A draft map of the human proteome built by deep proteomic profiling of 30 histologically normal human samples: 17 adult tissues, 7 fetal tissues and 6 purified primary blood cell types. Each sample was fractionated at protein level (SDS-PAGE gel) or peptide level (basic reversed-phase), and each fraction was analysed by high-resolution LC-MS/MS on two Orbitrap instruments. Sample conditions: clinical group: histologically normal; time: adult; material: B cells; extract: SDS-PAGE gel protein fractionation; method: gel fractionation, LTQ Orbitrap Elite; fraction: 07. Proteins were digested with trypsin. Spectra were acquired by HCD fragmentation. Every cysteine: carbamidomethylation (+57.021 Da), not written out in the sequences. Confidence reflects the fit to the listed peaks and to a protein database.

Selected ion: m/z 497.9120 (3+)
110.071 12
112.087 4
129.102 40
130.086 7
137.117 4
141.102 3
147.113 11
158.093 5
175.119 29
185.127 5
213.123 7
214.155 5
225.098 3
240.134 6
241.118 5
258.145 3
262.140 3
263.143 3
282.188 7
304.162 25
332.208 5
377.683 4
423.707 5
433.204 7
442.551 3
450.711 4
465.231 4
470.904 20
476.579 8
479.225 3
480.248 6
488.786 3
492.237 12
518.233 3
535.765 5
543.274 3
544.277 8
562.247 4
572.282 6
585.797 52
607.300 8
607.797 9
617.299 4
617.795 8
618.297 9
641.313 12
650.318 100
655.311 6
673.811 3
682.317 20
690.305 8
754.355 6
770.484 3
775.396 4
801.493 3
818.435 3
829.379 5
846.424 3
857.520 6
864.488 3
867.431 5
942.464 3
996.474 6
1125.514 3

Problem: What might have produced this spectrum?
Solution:
1. KEM(ox)QLRQEEER: 0.99

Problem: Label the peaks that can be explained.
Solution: 650.318 y10-64^2+ | 585.797 y9-64^2+ | 175.119 y1 | 304.162 y2 | 682.317 y10^2+ | 492.237 precursor-17^3+ | 618.297 y9^2+ iso1 | 617.795 y9^2+ | 544.277 y8^2+ | 476.579 precursor-64^3+ | 690.305 y5 | 433.204 y3 | 480.248 y7^2+ | 240.134 b2-18 | 535.765 y8-17^2+ | 158.093 y1-17 | 241.118 b2-17 | 829.379 y6-17 | 423.707 y6^2+ | 112.087 R-17 immonium | 562.247 y4 | 258.145 b2 | 942.464 y7-17